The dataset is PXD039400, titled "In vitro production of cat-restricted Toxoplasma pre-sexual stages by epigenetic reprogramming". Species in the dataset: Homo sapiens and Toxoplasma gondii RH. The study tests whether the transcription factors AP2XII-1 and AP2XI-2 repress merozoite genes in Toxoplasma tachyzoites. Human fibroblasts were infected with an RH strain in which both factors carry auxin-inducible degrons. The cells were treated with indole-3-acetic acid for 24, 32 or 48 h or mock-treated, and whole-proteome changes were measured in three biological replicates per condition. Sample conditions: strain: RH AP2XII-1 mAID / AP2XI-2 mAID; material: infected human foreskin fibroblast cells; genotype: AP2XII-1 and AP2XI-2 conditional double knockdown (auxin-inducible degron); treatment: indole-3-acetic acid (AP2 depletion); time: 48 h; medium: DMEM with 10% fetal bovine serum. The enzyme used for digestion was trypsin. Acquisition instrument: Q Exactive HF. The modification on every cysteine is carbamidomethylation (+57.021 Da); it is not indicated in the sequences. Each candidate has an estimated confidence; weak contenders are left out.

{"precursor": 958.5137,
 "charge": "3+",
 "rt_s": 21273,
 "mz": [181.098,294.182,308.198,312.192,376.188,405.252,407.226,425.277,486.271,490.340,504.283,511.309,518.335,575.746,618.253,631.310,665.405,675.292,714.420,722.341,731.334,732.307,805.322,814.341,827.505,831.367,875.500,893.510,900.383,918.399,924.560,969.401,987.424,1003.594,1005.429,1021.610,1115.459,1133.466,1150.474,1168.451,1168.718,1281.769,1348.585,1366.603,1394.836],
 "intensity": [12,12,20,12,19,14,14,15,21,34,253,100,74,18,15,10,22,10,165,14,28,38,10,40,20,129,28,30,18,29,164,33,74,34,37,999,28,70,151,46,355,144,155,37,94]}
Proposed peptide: LCTDQNVSSYPTILIFPPLPLPPYK 99%
Molecular formula: C136H209N29O37S
Calculated mass: 2872.5085 Da
Precursor mass error: +3.7 ppm
Taxon: Toxoplasma gondii
Neutral mass: 2872.519 Da
Order taken from the database: L1-Q5, Y10-T12, I15-F16, P20-L21, P23-K25
Fragment assignments: 294.182 internal-PTI-H2O, 308.198 internal-PPL, 312.192 internal-PTI, 405.252 internal-PPLP, 407.226 y3, 425.277 internal-PTIL, 486.271 y4-H2O, 504.283 y4, 511.309 y9(2+), 518.335 internal-PPLPL, 618.253 b5, 714.420 y6, 732.307 b6, 814.341 b7-NH3, 827.505 y7, 831.367 b7, 900.383 b8-H2O, 918.399 b8, 924.560 y8, 987.424 b9-H2O, 1005.429 b9, 1021.610 y9, 1150.474 b10-H2O, 1281.769 y11, 1348.585 b12-H2O, 1366.603 b12, 1394.836 y12